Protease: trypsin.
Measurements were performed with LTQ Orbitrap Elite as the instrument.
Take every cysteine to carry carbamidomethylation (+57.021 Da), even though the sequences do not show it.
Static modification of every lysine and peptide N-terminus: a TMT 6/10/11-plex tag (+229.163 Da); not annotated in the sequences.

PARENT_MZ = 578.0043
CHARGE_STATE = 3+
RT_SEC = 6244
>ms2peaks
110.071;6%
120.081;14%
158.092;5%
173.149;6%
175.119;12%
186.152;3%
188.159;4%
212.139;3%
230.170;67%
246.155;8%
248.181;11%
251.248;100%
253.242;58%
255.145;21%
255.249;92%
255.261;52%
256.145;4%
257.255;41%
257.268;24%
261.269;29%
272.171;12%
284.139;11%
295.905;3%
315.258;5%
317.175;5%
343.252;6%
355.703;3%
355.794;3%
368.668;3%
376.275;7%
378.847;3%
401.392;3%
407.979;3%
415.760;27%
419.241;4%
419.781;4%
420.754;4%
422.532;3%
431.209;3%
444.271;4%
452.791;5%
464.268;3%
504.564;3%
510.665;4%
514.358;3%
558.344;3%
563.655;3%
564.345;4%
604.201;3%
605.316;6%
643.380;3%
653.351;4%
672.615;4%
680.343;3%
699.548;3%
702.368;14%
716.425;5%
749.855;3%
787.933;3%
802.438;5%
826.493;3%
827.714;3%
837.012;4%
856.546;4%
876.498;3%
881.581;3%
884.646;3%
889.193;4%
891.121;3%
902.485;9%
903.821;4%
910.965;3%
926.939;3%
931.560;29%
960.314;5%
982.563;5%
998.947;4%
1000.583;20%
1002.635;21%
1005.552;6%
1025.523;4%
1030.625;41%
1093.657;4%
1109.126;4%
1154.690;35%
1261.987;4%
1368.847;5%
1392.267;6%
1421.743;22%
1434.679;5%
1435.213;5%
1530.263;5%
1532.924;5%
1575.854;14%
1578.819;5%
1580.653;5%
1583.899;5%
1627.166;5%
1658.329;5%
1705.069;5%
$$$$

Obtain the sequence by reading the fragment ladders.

Converting the precursor at m/z 578.0043 (3+) to neutral mass gives 1730.991 Da.

Beginning at water plus a proton (19.018), read the y ions from the C-terminus:
y1 175.119: +156.101 = R
y2 272.171: +97.052 = P
y3 419.241: +147.070 = F
y4 605.316: +186.075 = W
y5 702.368: +97.052 = P
y7 902.485: +200.117 = possibly L/I + S, or T + V (order not shown)
The last y ion falls 829.51 short of MH+, which corresponds to a gap, not read here

b series read N-terminus first; origin at a proton (1.007):
b(n) 931.560: +930.553 = a gap, not read here
b(n) 1030.625: +99.065 = V

The complement of y 902.485 lies 101.04 from b 931.560: T

What the steps support is [829.51]TVPWFPR; they leave the rest open.

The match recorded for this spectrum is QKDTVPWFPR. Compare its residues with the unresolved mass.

829.51 = [TMT6plex]-QK[TMT6plex]D (calculated 829.506)
The whole peptide comes to 1730.987 Da, against 1730.991 measured.

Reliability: 99%
Fragment assignments: 120.081 (Imm-F), 158.092 (y1-NH3), 175.119 (y1), 230.170 (intact tag), 255.145 (y2-NH3), 272.171 (y2), 415.760 (b3++), 419.241 (y3), 564.345 (b6++), 605.316 (y4), 702.368 (y5), 902.485 (y7), 931.560 (b4), 1002.635 (a5), 1030.625 (b5)